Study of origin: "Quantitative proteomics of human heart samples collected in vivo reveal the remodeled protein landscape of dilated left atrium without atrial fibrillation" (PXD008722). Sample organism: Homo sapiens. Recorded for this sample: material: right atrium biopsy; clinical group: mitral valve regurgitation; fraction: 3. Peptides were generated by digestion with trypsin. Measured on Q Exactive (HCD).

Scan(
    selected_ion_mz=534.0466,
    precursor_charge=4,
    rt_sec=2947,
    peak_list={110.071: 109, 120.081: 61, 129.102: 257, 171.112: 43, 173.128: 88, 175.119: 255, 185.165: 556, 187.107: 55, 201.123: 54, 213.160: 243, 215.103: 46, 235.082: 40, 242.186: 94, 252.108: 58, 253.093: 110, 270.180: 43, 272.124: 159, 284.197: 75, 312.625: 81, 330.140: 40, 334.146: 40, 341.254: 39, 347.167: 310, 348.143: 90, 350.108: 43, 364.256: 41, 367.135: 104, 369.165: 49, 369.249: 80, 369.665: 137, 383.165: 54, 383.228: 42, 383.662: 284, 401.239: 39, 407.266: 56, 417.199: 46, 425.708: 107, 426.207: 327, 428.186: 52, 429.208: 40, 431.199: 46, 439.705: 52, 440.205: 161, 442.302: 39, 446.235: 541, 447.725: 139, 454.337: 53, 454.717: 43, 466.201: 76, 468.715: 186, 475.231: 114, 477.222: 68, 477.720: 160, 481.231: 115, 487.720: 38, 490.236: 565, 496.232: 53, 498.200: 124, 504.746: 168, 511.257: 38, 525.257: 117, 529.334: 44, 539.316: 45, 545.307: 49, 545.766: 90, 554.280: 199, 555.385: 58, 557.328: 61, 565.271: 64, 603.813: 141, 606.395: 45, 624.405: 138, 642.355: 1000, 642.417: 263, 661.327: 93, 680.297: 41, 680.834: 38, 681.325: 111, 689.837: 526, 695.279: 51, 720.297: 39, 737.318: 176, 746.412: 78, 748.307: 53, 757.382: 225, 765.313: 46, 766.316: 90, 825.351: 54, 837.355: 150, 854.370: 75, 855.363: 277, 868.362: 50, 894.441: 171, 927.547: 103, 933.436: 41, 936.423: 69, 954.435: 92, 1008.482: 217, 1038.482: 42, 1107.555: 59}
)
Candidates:
* IKLVTSIGDVVNHDPVVGDR 0.99
Chemical formula: C93H157N27O30; Precursor mass error: -0.8 ppm; Intensity explained: 57%; Bonds covered: 16 of 19; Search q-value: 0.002; Organism: Homo sapiens; Termini: one end was not made by the enzyme; Order taken from the database: I1-K2, L3-V4, G18-D19
Peak assignments: 175.119 y1; 347.167 y3; 446.235 y4; 545.307 y5; 642.355 y6; 757.382 y7; 894.441 y8; 447.725 y8^2; 1008.482 y9; 504.746 y9^2; 1107.555 y10; 554.280 y10^2; 603.813 y11^2; 661.327 y12^2; 689.837 y13^2; 242.186 b2; 454.337 b4; 555.385 b5; 642.417 b6; 927.547 b9; 746.412 b14^2; 330.140 y3-NH3; 429.208 y4-NH3; 496.232 y9-NH3^2; 545.766 y10-NH3^2; 680.834 y13-H2O^2; 681.325 y13-NH3^2; 624.405 b6-H2O; 369.249 b7-H2O^2; 171.112 internal IG; 173.128 internal VT-CO; 185.165 internal LV-CO; 187.107 internal DV-CO; 201.123 internal VT; 213.160 internal LV; 215.103 internal DV; 252.108 internal NH; 253.093 internal HD; 272.124 internal GDV; 341.254 internal KLV; 367.135 internal NHD; 401.239 internal LVTS; 442.302 internal KLVT; 466.201 internal VNHD; 110.071 imm. H